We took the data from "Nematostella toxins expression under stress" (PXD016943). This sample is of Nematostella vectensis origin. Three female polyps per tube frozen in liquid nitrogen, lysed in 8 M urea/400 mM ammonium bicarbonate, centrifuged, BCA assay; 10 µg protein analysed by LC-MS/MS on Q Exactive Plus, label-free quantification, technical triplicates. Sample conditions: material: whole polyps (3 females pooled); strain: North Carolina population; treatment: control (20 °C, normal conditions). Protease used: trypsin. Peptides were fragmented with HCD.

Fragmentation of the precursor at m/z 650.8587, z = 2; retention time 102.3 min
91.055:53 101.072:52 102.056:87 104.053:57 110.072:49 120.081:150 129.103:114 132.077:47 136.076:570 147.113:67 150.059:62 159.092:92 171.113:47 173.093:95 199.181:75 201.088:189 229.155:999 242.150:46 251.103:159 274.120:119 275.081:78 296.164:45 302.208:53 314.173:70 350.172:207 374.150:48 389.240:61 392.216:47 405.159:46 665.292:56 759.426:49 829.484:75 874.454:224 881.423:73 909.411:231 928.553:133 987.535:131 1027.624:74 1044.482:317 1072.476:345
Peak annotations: 147.113 y1, 389.240 y3, 759.426 y6, 874.454 y7, 987.535 y8, 201.088 b2, 314.173 b3, 129.103 y1-H2O, 296.164 b3-H2O, 102.056 a1, 173.093 a2, 101.072 imm Q
Rank 1: EALLDQLEIEK (firm, 99%)
Formula: C57H97N13O21 | Monoisotopic mass: 1299.6922 Da | Species: Nematostella vectensis